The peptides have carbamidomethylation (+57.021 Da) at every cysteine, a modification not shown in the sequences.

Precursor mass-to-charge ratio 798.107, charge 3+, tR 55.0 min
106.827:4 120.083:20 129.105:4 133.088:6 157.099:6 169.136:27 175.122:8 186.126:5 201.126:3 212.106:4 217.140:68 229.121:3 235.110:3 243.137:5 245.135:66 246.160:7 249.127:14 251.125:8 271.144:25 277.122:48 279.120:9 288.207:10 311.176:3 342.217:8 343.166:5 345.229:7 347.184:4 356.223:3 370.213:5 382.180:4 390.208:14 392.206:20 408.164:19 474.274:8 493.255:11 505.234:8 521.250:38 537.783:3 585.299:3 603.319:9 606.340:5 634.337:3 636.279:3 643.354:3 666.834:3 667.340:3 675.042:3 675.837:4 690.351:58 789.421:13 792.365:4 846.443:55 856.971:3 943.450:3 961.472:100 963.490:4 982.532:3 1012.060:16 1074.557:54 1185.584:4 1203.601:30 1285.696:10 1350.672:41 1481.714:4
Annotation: b3 = 271.144, y19^2 = 1012.060, y2 = 288.207, y12 = 1285.696, y4 = 474.274, a4 = 342.217, y1 = 175.122, b2 = 157.099, b4 = 370.213, a2 = 129.105, y12^2 = 643.354, y16^2 = 856.971
Sequence: GVNVPNVSINLPGITEKDAADIR (probable, 90%)
Modifications: none
Formula: C103H174N30O35
Calculated mass: 2391.2758 Da
Share of listed intensity explained: 11%
Bonds covered: 8 of 22
Protein's organism: Carnobacterium divergens
Likely interfering peptide: IMFEIDGVSEEVAR (2+, m/z 797.90): b2 = 245.135, y2 = 246.160, y3 = 345.229, b3 = 392.206, b4 = 521.250, y5 = 603.319, b5 = 634.337, y6 = 690.351, y7 = 789.421, y8 = 846.443, y9 = 961.472, y10 = 1074.557, y11 = 1203.601, y12 = 1350.672, y13 = 1481.714

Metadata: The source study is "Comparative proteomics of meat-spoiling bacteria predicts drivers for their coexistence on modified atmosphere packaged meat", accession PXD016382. Sample details: material: bacterial cells; medium: meat simulation medium; time: exponential growth phase. Digestion protease: trypsin. Acquisition: HCD on Q Exactive HF-X.